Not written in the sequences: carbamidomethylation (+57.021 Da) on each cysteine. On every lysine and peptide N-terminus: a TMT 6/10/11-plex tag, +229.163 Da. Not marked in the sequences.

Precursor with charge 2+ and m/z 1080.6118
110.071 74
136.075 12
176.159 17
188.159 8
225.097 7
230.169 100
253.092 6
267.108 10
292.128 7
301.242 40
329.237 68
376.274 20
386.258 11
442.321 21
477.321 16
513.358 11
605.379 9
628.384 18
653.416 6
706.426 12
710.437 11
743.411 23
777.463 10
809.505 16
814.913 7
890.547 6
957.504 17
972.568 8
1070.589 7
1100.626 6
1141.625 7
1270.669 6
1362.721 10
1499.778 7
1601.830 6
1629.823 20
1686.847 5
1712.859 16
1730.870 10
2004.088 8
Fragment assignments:
* 376.274 = y1
* 477.321 = y2
* 605.379 = y3
* 706.426 = y4
* 777.463 = y5
* 890.547 = y6
* 329.237 = b1
* 442.321 = b2
* 513.358 = b3
* 628.384 = b4
* 743.411 = b5
* 957.504 = b7
* 1070.589 = b8
* 1141.625 = b9
* 1270.669 = b10
* 301.242 = a1
* 230.169 = cleaved tag
Putative IDs:
* VLADDVDLAELATQTK, probability 0.99
Formula: C89[13C]8H164N20[15N]2O32; Monoisotopic mass: 2159.2091 Da; Mass error: -0.0 ppm; Matched intensity: 58%; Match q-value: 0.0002; Species: Nematostella vectensis; Measured neutral mass: 2159.209 Da; Residues whose order the peaks leave open: V6-D7

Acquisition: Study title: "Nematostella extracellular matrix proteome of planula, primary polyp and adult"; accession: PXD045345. The sample is from Nematostella vectensis. For digestion, trypsin was used. Instrument | Q Exactive.